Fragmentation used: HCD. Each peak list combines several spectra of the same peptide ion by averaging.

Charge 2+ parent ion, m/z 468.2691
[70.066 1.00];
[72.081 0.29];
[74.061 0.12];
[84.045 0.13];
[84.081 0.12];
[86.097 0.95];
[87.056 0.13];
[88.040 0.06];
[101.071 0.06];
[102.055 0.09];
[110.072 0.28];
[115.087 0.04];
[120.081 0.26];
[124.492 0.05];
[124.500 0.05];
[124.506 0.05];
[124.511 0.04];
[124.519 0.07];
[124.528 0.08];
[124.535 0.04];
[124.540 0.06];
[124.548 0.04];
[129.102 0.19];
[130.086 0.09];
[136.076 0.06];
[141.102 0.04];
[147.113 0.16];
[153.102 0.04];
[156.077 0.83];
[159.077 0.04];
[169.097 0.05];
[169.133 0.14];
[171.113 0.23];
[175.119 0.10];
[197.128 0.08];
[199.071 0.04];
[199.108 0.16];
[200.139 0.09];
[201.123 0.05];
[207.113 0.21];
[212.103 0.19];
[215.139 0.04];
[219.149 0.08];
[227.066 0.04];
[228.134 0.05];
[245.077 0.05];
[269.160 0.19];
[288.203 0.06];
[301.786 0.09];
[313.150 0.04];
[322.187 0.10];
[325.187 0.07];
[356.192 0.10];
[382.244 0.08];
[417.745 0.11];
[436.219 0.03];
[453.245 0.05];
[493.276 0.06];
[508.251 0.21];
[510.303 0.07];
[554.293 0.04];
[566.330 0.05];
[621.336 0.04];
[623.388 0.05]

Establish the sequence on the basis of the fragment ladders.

The precursor at m/z 468.2691 with charge 2+ has a neutral mass of 934.524 Da.

We read the y series from the C-terminus, starting from water plus a proton (19.018):
y1 156.077: +137.059 = H
y2 269.160: +113.083 = L/I
y3 382.244: +113.084 = L/I
y4 510.303: +128.059 = Q
y5 623.388: +113.085 = L/I
MH+ minus the last y ion: 312.14 = unidentified residues

b ions read from the N-terminal end; the starting point is a proton (1.007):
b2 199.108: +198.101 = a gap that may be P + T (this step gives no order)
b3 313.150: +114.042 = N
b5 554.293: +241.143 = a gap that may be L/I + Q (this step gives no order)
What remains between the final b ion and the whole peptide (MH+, less water)? 363.23 = unidentified residues

These singly charged ions give only part of the sequence: <198.101>NLQLLH. L = Leu or Ile.

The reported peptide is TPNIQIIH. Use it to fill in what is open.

The gap of 198.101 is TP, calculated 198.100.
The peptide's calculated mass is 934.524 Da.

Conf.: 99%
Peak assignments: y1 (156.077), y2 (269.160), y3 (382.244), y4 (510.303), y5 (623.388), y7++ (417.745), b2 (199.108), b3 (313.150), b5 (554.293), y4-NH3 (493.276), a1 (74.061), a2 (171.113), int(NI-CO) (200.139), int(PN) (212.103), int(NI) (228.134), int(PNI) (325.187), int(NIQ) (356.192), int(PNIQ) (453.245), int(PNIQI) (566.330), immonium P (70.066), immonium Q-NH3 (84.045), immonium L/I (86.097), immonium N (87.056), immonium Q (101.071), immonium H (110.072)